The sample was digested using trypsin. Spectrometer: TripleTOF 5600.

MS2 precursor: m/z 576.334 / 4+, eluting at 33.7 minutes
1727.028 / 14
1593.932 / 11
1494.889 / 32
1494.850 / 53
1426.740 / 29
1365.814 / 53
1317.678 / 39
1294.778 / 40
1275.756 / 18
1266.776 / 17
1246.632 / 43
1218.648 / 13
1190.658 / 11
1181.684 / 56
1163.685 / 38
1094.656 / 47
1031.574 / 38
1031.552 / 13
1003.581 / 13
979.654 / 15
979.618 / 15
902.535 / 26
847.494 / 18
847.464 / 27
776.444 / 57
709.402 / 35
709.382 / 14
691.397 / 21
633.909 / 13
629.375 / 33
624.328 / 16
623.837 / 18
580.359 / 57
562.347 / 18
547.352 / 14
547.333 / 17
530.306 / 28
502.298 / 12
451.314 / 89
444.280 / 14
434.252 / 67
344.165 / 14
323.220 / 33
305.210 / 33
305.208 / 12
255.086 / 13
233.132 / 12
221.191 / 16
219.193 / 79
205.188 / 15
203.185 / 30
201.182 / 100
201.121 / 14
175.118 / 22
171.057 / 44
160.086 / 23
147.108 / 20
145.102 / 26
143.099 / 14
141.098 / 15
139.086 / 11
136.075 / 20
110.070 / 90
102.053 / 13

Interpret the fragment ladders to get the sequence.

Precursor m/z = 576.334, charge = 4+, neutral mass = 2301.307 Da.

Stepping through the y ions from the C-terminus, beginning from water plus a proton (19.018):
y1 451.314: +432.296 = K(+304.21)
y2 580.359: +129.045 = E
y3 709.402: +129.043 = E
Spacing between the final y ion and MH+: 1592.91 = a stretch that the mass alone does not identify

b ladder as read from the N-terminus, with a proton (1.007) as the base:
b1 434.252: +433.245 = E with the terminal +304.21
b2 547.333: +113.081 = L/I
b4 1094.656: +547.323 = a gap that may be D + K(+304.21) (this step gives no order)
b5 1181.684: +87.028 = S
b6 1294.778: +113.094 = L/I
b7 1365.814: +71.036 = A
b8 1494.850: +129.036 = E
b9 1593.932: +99.082 = V
Mass difference, last b ion to MH+ minus H2O: 690.37 = a stretch that the mass alone does not identify

Reading, N- to C-terminus: [iTRAQ8plex]-EL[547.323]SLAEVEEK[iTRAQ8plex] (unresolved stretches are given as masses). Mass does not tell L from I, so L stands for either.

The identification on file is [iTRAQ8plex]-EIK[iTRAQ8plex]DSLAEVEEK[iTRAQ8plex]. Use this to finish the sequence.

547.323: K[iTRAQ8plex]D, 547.327 by calculation
The whole peptide comes to 2301.320 Da, against 2301.307 measured.

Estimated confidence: high
Peak identities: 102.053 (E immonium), 305.210 (tag ion), 434.252 (b1+), 451.314 (y1+), 547.333 (b2+), 562.347 (y2-H2O+), 580.359 (y2+), 691.397 (y3-H2O+), 709.402 (y3+), 979.654 (b3+), 1094.656 (b4+), 1163.685 (b5-H2O+), 1181.684 (b5+), 1190.658 (y8-H2O+), 1266.776 (a6+), 1294.778 (b6+), 1365.814 (b7+), 1494.850 (b8+), 1593.932 (b9+)